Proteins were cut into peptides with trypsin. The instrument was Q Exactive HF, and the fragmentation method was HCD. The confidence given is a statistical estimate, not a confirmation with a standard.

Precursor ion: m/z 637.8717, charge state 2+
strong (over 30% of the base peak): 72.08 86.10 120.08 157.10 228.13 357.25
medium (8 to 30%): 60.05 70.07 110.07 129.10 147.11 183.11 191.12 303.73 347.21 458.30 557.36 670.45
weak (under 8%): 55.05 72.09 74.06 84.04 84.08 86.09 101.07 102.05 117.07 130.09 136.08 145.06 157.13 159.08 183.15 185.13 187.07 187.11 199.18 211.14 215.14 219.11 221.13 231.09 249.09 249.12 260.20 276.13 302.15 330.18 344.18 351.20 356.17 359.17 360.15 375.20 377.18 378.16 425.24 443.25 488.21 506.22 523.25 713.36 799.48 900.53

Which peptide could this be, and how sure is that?
VGAFTEIVTPLK
Confidence: confident

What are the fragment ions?
- immonium V, 72.08
- b2+, 157.10
- y3+, 357.25
- immonium F, 120.08
- b3+, 228.13
- immonium L/I, 86.10
- y4+, 458.30
- y1+, 147.11
- a2+, 129.10
- a4+, 347.21
- int AF-CO, 191.12
- immonium P, 70.07
- y6+, 670.45
- y5+, 557.36
- immonium E, 102.05
- y1-NH3+, 130.09
- int FT, 249.12
- int AF, 219.11
- immonium E-H2O, 84.04
- immonium K-NH3, 84.08
- int PL-CO, 183.15
- int FT-CO, 221.13
- int PL, 211.14
- int GAF, 276.13
- y2+, 260.20
- y7+, 799.48
- y8+, 900.53
- immonium T, 74.06
- b4+, 375.20
- int TEI, 344.18
- int TEIV, 443.25
- int GAFT, 377.18